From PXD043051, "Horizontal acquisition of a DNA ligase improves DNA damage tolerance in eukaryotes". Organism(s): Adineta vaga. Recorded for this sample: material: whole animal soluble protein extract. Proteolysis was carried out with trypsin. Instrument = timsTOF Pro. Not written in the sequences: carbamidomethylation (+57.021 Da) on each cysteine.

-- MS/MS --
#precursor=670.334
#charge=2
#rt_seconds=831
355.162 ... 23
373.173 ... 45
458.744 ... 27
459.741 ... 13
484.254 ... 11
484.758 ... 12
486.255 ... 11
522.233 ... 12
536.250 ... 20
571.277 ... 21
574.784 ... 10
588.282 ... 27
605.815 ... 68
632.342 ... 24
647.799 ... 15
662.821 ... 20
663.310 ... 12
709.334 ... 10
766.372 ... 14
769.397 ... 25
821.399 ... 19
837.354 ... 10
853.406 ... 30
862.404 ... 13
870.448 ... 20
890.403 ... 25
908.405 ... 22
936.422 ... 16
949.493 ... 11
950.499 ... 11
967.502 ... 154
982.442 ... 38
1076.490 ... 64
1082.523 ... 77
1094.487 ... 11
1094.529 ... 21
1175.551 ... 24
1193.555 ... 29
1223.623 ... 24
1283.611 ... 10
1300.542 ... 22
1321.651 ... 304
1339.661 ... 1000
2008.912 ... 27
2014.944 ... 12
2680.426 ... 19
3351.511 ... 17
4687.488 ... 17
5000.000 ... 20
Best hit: EKDPTHAEWVK (secure)
Calculated mass: 1338.6568 Da; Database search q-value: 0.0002; Observed mass: 1338.653 Da; Residues the ladder does not order: A7-E8
What each peak is: 355.162 = b(3)-18, 373.173 = b(3), 484.254 = y(8)(2+), 484.758 = y(8)(2+) isotope, 536.250 = int(PTHAE), 571.277 = b(5), 588.282 = b(10)-18(2+), 605.815 = y(10)(2+), 632.342 = y(5), 769.397 = y(6), 870.448 = y(7), 890.403 = b(8)-18, 908.405 = b(8), 949.493 = y(8)-18, 950.499 = y(8)-18 isotope, 967.502 = y(8), 1076.490 = b(9)-18, 1082.523 = y(9), 1094.487 = b(9), 1175.551 = b(10)-18, 1193.555 = b(10), 1339.661 = precursor
Likely co-fragmented peptide: DKLESYQQEAK (2+, m/z 669.83): 486.255 = b(4), 766.372 = y(6), 853.406 = y(7), 1223.623 = y(10)